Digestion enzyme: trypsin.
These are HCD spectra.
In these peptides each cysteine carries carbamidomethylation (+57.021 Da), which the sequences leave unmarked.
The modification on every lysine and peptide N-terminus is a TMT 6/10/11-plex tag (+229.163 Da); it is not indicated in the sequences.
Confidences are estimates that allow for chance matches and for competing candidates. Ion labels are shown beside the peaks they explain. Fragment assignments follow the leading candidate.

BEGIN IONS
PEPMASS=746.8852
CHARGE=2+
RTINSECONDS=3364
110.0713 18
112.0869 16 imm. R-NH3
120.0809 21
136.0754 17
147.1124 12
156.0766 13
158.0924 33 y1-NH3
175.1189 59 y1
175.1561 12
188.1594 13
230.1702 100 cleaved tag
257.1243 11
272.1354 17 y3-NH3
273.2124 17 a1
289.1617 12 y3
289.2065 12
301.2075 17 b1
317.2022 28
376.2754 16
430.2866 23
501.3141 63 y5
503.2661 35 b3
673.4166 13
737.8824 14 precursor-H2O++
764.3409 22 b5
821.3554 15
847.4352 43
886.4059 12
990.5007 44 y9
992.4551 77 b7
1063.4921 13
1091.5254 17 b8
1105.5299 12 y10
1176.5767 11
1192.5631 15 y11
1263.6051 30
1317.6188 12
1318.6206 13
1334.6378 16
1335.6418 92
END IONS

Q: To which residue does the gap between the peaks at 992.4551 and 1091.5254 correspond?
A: For a gap of 99.0703, the match is valine (V), with residue mass 99.0684.

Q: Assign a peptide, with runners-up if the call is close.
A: ASDTCLDVIGGR 99%

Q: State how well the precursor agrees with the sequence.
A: m/z calculated: 746.8850. Resulting error: +0.3 ppm.

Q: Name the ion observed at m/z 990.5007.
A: At m/z 990.5007: y9, corresponding to the last 9 residues (TCLDVIGGR), charge 1+.